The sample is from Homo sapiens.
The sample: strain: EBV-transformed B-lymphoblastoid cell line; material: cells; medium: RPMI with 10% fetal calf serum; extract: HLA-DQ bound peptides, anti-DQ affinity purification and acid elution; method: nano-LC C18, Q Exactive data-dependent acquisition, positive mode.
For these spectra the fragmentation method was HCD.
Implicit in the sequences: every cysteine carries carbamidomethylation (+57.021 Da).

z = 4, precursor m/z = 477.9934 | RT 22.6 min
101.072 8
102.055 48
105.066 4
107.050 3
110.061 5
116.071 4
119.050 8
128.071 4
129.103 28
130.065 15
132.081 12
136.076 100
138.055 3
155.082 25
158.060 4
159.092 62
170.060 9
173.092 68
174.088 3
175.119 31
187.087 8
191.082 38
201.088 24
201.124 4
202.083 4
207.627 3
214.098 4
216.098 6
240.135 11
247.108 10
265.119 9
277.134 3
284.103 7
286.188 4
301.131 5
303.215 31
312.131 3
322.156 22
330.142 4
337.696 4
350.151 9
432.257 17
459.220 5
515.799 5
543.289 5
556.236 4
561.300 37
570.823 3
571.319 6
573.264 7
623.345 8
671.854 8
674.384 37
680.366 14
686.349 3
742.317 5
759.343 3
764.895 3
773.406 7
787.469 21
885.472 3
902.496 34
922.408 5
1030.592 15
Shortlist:
* AEYWNSQKDILEEKR [confident]
Modifications: none; Calculated mass: 1907.9377 Da; Share of listed intensity explained: 73%; Bonds covered: 12 of 14; Species: Homo sapiens; Measured neutral mass: 1907.944 Da; Order taken from the database: A1-E2, S6-Q7
Assignments:
| m/z | ion |
|---|---|
| 101.072 | Imm-Q |
| 102.055 | Imm-E |
| 136.076 | Imm-Y |
| 159.092 | Imm-W |
| 173.092 | a2 |
| 174.088 | int. NS-CO |
| 175.119 | y1 |
| 201.088 | b2 |
| 202.083 | int. NS |
| 207.627 | y3-H2O++ |
| 216.098 | int. SQ |
| 286.188 | y2-NH3 |
| 301.131 | int. WN |
| 303.215 | y2 |
| 312.131 | int. NSQ-H2O |
| 322.156 | int. YW-CO |
| 330.142 | int. NSQ |
| 337.696 | y5++ |
| 350.151 | int. YW |
| 432.257 | y3 |
| 459.220 | int. SQKD |
| 515.799 | y8++ |
| 543.289 | y4-H2O |
| 561.300 | y4 |
| 570.823 | y9-H2O++ |
| 571.319 | y9-NH3++ |
| 623.345 | y10++ |
| 671.854 | y11-NH3++ |
| 674.384 | y5 |
| 680.366 | y11++ |
| 764.895 | y12-NH3++ |
| 773.406 | y12++ |
| 787.469 | y6 |
| 885.472 | y7-NH3 |
| 902.496 | y7 |
| 1030.592 | y8 |